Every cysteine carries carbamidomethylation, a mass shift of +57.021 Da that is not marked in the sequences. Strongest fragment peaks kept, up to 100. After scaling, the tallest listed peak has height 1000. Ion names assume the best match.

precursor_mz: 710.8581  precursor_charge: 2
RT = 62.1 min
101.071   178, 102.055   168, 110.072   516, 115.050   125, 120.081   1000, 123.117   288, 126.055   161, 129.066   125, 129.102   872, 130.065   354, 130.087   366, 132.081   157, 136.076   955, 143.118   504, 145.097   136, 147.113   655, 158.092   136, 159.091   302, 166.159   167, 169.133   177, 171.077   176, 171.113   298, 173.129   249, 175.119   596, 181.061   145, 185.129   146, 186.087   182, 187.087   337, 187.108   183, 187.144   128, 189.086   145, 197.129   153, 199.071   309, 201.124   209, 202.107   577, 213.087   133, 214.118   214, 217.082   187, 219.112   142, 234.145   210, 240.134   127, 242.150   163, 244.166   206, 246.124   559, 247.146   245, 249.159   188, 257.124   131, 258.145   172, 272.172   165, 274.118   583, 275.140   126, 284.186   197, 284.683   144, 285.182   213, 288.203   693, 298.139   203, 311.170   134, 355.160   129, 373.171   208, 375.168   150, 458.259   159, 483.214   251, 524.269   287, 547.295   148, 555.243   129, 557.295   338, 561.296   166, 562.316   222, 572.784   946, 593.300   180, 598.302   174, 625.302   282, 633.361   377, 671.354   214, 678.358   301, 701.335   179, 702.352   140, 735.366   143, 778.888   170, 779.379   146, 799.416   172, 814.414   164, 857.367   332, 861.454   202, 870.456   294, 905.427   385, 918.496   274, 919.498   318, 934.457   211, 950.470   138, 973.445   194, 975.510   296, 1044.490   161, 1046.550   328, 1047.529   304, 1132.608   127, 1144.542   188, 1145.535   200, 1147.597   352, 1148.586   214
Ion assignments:
129.10	y1-H2O
147.11	y1
274.12	b2
246.12	a2
633.36	y6
130.09	y1-NH3
1147.60	y11
1046.55	y10
159.09	immonium W
975.51	y9
562.32	y5
234.15	y2
101.07	immonium Q
458.26	y4-NH3
375.17	b3
702.35	prec-NH3++
Putative IDs:
  SWTANDIASQISK: confident
Mods: none; Calculated mass: 1419.6994 Da; Mass error: +1.6 ppm; From protein: H-2 class I histocompatibility antigen, D-37 alpha chain (H2-T23, P06339); Organism: Mus musculus; Residues the ladder does not order: S1-W2, N5-I7, S9-I11

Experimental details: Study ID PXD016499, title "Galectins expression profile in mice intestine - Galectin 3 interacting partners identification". Organism(s): Mus musculus. Sample details: strain: C57BL/6; material: jejunum enterocytes. Proteins were digested with trypsin. Acquired with HCD fragmentation.